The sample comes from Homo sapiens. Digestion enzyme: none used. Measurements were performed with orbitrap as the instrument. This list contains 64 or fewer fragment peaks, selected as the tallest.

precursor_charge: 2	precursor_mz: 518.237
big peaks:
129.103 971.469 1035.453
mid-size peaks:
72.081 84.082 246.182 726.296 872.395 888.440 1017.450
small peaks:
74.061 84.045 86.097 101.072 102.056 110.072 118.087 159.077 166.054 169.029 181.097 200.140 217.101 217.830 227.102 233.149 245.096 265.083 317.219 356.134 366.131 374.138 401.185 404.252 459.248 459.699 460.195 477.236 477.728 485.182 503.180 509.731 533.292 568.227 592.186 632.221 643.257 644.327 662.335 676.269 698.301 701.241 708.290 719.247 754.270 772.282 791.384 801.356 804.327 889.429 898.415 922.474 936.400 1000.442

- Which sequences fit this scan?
  M(ox)PEEESAKV (0.99)

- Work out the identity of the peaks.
  118.087 -> y1, 246.182 -> y2, 317.219 -> y3, 404.252 -> y4, 533.292 -> y5, 662.335 -> y6, 791.384 -> y7, 888.440 -> y8, 245.096 -> b2, 374.138 -> b3, 503.180 -> b4, 632.221 -> b5, 719.247 -> b6, 459.699 -> b8++, 644.327 -> y6-H2O, 181.097 -> b2-CH4SO, 356.134 -> b3-H2O, 568.227 -> b5-CH4SO, 701.241 -> b6-H2O, 726.296 -> b7-CH4SO, 772.282 -> b7-H2O, 217.101 -> a2, 509.731 -> precursor-NH3++, 643.257 -> internal-PEEESA, 72.081 -> imm V, 84.045 -> imm E-H2O, 84.082 -> imm K-NH3, 102.056 -> imm E